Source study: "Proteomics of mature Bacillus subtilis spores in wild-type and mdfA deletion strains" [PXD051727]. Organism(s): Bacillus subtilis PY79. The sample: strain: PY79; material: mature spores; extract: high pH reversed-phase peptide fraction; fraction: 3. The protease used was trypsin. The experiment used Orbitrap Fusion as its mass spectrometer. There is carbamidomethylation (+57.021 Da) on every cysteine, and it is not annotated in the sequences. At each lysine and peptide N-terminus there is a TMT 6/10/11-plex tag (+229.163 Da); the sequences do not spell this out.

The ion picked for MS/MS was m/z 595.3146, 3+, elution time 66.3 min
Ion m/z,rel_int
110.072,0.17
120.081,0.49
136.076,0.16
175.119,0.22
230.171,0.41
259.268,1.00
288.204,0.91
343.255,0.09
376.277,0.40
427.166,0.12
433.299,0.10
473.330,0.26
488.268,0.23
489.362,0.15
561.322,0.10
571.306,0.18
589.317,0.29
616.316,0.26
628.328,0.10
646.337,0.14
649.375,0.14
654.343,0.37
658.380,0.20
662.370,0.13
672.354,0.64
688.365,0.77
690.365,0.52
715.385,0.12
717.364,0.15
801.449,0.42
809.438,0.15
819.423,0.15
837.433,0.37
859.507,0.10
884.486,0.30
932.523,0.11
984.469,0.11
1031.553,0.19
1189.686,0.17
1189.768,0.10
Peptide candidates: {"AASEEYNWDLK": "probable"}
Formula: C75[13C]8H124N16[15N]2O25
Calculated mass: 1782.9194 Da
Bonds covered: 3 of 10
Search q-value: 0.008
Protein: 6-phosphogluconate dehydrogenase, NADP(+)-dependent, decarboxylating (gndA, P80859)
Protein positions: 343-353
Protein's organism: Bacillus subtilis
Order taken from the database: A1-E5, Y6-D9
Peak assignments:
| m/z | ion |
|---|---|
| 376.277 | y1 +K |
| 489.362 | y2 +L |
| 717.364 | b5 |
| 589.317 | precursor-H2O 3+ |
| 136.076 | immonium Y |
| 230.171 | intact tag |
Apparently also in the isolation window: SGNTTFM(+15.99)IGVEDIR [z=3] - y1 175.119, y2 288.204, b3 488.268, y6 688.365, b5 690.365, y7 801.449, b6 837.433, b7 984.469